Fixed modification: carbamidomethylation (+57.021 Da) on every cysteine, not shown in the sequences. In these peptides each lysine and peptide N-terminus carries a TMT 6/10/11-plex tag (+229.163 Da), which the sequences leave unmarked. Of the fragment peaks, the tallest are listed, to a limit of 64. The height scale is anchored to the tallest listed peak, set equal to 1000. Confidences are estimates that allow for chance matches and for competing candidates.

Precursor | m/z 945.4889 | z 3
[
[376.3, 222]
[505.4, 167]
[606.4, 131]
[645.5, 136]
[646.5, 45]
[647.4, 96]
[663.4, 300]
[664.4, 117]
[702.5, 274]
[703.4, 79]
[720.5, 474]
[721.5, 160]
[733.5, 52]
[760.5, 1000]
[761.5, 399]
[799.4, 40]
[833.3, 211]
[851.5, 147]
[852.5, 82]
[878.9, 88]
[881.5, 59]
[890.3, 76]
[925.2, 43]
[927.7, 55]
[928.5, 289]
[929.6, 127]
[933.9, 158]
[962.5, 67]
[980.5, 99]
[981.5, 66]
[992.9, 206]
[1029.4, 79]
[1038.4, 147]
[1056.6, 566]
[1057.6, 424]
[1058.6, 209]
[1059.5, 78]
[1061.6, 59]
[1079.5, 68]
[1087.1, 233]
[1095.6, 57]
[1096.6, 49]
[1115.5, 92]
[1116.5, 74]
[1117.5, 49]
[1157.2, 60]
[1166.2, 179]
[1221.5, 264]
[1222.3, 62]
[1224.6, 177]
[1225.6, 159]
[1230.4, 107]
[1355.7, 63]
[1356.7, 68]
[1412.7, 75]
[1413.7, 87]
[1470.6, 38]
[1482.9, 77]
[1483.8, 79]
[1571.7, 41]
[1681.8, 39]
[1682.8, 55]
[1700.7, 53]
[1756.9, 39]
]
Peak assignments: 376.3 -> y1 | 505.4 -> y2 | 606.4 -> y3 | 645.5 -> y4-H2O | 647.4 -> b4 | 663.4 -> y4 | 664.4 -> y4+i | 702.5 -> y5-H2O | 720.5 -> y5 | 721.5 -> y5+i | 760.5 -> b5 | 761.5 -> b5+i | 851.5 -> y6 | 852.5 -> y6+i | 878.9 -> b14^2 | 928.5 -> b7 | 929.6 -> b7+i | 962.5 -> y7-H2O | 980.5 -> y7 | 981.5 -> y7+i | 992.9 -> b16^2 | 1038.4 -> y17^2 | 1056.6 -> b8 | 1057.6 -> b8+i | 1061.6 -> y8-H2O | 1079.5 -> y8 | 1115.5 -> b19^2 | 1230.4 -> b21^2 | 1482.9 -> b12 | 1483.8 -> b12+i | 1681.8 -> y13
Proposed peptide: SMQALPAQPESLCIVEMGGTEK
Match probability: 99%
Also possible: none found
PTMs: only the fixed ones; Molecular formula: C115[13C]8H206N28[15N]2O39S3; Calculated mass: 2833.4430 Da; Mass error: +0.7 ppm; Matched intensity: 67%; Cleavages seen: 14 of 21; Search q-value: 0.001; Source protein: Splicing factor 3B subunit 3 (SF3B3, Q15393); Taxon: Homo sapiens; Observed mass: 2833.445 Da; Specificity: one end was not made by the enzyme

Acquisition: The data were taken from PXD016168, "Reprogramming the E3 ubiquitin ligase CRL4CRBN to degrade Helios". organism=Homo sapiens. Sample conditions: run type: fraction series; strain: Jurkat; material: cells; health: T-cell acute lymphoblastic leukemia cell line; time: 4 hours; tmt channels: vehicle (DMSO) x3, ALV1 1 µM, ALV2 1 µM; fraction: 10. Peptides were produced with trypsin as the protease. Spectra were recorded on Orbitrap Fusion Lumos using CID fragmentation. The fragment scans are low resolution (about ±0.5 m/z).